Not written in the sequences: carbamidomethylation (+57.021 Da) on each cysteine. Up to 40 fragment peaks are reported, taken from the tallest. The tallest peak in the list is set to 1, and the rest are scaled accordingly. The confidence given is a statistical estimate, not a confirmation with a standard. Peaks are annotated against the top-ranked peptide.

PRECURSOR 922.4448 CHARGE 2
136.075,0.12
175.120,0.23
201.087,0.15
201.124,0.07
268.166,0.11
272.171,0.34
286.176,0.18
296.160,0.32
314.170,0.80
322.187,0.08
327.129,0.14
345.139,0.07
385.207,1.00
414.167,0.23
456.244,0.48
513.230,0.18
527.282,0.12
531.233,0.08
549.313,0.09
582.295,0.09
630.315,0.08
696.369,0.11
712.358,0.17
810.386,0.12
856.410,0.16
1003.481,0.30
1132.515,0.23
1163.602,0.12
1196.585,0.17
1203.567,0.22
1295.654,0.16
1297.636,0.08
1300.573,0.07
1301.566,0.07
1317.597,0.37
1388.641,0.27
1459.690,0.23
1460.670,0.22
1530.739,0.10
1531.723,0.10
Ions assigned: 175.120 y1, 201.087 b2, 201.124 internal-SL, 286.176 a3, 296.160 b3-H2O, 314.170 b3, 322.187 y2, 385.207 b4, 456.244 b5, 527.282 b6, 549.313 y4, 712.358 b8, 856.410 y6, 1003.481 y7, 1132.515 y8, 1203.567 y9, 1300.573 y10-NH3, 1301.566 y10-NH3 isotope, 1317.597 y10, 1388.641 y11, 1459.690 y12
Proposed peptides:
#1 [Acetyl]-ASLAAANAEFCFNLFR, probability 99%
Formula: C83H122N22O24S | Precursor mass error: +1.5 ppm | Bonds covered: 12 of 15 | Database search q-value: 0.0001 | Protein: Serpin B7 (SERPINB7, O75635) | Protein positions: 2-17 | Taxon: Homo sapiens | Order not fixed by the main ion series: A1-S2, C11-F12, N13-L14

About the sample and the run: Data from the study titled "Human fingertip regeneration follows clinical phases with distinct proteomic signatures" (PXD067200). The sample material stems from Homo sapiens. Wound fluid proteins separated by gel; gel regions excised, reduced, alkylated, in-gel trypsin digested; retention time peptide standards spiked; nano-LC with trap column, 90 min gradient; Q Exactive HF data-dependent acquisition, label-free. Sample details: material: wound fluid; clinical group: fingertip amputation wound; treatment: silicone finger cap. Enzyme: trypsin. Instrument: Q Exactive HF.